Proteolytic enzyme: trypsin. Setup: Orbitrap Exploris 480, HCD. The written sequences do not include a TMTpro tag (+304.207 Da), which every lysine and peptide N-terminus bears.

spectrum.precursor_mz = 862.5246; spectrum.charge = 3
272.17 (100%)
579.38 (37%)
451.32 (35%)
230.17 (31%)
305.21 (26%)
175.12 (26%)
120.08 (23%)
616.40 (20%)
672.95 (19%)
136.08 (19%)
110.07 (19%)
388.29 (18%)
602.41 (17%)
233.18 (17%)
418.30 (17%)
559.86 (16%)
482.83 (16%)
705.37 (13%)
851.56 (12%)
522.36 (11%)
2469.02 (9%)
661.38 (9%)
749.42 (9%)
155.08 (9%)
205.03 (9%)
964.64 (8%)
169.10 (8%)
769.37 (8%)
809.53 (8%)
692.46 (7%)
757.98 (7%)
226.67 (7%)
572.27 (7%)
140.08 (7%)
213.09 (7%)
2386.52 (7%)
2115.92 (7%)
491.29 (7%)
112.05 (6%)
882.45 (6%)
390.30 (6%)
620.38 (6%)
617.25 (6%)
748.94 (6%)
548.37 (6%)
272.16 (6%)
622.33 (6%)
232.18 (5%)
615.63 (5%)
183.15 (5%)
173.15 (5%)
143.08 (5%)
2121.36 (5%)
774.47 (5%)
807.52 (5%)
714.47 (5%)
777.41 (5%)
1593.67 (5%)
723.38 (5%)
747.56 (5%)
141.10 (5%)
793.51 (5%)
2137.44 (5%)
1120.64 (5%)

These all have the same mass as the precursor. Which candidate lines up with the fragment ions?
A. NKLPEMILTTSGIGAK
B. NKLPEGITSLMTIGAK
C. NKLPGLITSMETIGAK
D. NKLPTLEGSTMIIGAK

Best fit: C

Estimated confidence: 0.99
Matched peaks:
- y3, 579.38
- y1, 451.32
- intact tag, 305.21
- b6^2, 616.40
- b7^2, 672.95
- b5^2, 559.86
- b3^2, 482.83
- b2, 851.56
- y2, 522.36
- b3, 964.64
- y4, 692.46
- b9-H2O^2, 757.98
- int TIG, 272.16
- b8-H2O^2, 714.47
- y5, 793.51